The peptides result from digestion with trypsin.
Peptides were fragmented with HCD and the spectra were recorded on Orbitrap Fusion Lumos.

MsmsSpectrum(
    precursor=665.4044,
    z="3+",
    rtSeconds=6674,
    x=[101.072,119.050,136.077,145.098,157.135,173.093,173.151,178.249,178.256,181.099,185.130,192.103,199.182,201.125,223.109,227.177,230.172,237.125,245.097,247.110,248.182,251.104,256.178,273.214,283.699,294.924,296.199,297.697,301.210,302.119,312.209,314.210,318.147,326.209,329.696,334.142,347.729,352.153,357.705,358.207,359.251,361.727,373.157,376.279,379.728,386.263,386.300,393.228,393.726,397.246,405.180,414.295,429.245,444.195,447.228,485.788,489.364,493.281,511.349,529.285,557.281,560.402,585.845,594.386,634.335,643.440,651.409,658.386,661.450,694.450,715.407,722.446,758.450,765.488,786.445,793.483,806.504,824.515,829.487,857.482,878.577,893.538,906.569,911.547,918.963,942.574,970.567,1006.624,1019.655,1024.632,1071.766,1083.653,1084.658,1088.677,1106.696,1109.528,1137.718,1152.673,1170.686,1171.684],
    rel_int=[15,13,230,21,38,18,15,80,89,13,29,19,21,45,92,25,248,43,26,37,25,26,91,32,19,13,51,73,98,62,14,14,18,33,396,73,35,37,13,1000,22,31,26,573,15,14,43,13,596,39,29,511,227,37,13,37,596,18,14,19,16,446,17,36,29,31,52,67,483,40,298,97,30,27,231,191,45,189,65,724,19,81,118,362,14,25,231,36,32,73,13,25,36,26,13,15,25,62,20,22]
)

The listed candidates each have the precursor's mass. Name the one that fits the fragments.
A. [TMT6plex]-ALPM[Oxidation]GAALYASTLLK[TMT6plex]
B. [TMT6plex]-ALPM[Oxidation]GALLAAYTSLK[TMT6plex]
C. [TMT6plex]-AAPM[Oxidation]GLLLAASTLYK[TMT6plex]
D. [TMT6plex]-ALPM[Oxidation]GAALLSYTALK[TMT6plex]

It's D: [TMT6plex]-ALPM[Oxidation]GAALLSYTALK[TMT6plex]. Counting the matched b and y ions gives 12 for A, 10 for B, 5 for C and 18 for D.

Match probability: 99%
What each peak is:
857.48 b7
489.36 y2
376.28 y1
414.30 b2
661.45 y4
560.40 y3
911.55 y6
715.41 b5
230.17 cleaved tag
970.57 b8
786.45 b6
136.08 Imm-Y
793.48 b7-64
824.52 y5
906.57 b8-64
301.21 b1
722.45 b6-64
223.11 int SY-28
893.54 y6-18
1024.63 y7
334.14 int SYT-18
658.39 b4
829.49 a7
302.12 int PM[Oxidation]G
1152.67 b10-18
651.41 b5-64
296.20 int LLS-18
201.13 int LS
806.50 y5-18
386.30 a2
157.14 int AL-28
352.15 int SYT
444.20 int PM[Oxidation]GAA
594.39 b4-64
1006.62 y7-18
273.21 a1
1019.66 b9-64
643.44 y4-18
758.45 a6
185.13 int AL
251.10 int SY
245.10 int PM[Oxidation]
373.16 int PM[Oxidation]GA
942.57 a8
227.18 int LL
1137.72 y8
1083.65 b9
1171.68 b10 iso1
359.25 y1-17
199.18 int LL-28
145.10 int TA-28
1170.69 b10
173.09 int TA
557.28 int PM[Oxidation]GAAL
511.35 b3
314.21 int LLS